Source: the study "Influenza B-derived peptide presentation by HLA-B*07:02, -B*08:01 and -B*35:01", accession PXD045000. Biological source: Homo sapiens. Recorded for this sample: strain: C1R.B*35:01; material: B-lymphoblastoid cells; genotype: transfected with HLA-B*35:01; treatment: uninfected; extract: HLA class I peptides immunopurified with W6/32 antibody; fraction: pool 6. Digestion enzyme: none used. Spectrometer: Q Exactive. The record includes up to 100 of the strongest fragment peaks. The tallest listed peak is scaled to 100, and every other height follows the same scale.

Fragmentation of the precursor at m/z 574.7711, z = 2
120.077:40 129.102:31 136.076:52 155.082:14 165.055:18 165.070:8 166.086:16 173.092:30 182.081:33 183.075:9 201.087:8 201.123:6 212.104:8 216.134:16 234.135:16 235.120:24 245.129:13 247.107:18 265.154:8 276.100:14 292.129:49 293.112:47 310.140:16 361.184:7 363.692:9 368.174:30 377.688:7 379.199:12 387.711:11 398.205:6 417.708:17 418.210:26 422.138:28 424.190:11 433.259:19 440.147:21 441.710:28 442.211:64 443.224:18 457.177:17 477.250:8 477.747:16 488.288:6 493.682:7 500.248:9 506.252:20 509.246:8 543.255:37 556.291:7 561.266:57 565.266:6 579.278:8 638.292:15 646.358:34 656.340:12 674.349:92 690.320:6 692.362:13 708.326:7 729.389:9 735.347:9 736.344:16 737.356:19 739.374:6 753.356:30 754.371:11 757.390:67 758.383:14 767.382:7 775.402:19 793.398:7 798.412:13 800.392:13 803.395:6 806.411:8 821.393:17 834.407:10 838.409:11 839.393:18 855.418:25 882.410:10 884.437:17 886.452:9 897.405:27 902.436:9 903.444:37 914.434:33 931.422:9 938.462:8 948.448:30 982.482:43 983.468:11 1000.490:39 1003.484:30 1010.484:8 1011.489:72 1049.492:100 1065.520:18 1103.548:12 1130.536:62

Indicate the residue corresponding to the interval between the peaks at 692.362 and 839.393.
The two peaks differ by 147.031; this matches methionine (M) with oxidation, residue mass 147.035.

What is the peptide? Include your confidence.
{"EASKYIM(ox)QY": "very strong, 99%"}

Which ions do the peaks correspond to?
136.076 (imm. Y), 173.092 (a2+), 182.081 (y1+), 183.075 (b2-H2O+), 201.087 (b2+), 292.129 (y2-H2O+), 293.112 (y2-NH3+), 310.140 (y2+), 361.184 (internal-SKY-H2O), 379.199 (internal-SKY), 398.205 (b4-H2O+), 424.190 (internal-YIM(ox)), 440.147 (y3-NH3+), 457.177 (y3+), 561.266 (b5-H2O+), 579.278 (b5+), 674.349 (b6-H2O+), 692.362 (b6+), 775.402 (b7-CH4SO+), 821.393 (b7-H2O+), 839.393 (b7+), 931.422 (y7-NH3+), 948.448 (y7+)

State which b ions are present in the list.
b2, b5, b6 and b7.

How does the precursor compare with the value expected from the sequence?
Calculation gives m/z 574.7683, hence an error of +4.9 ppm.

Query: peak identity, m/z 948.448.
The peak at m/z 948.448 comes from y7+, that is, the last 7 residues (SKYIMQY), charge 1+.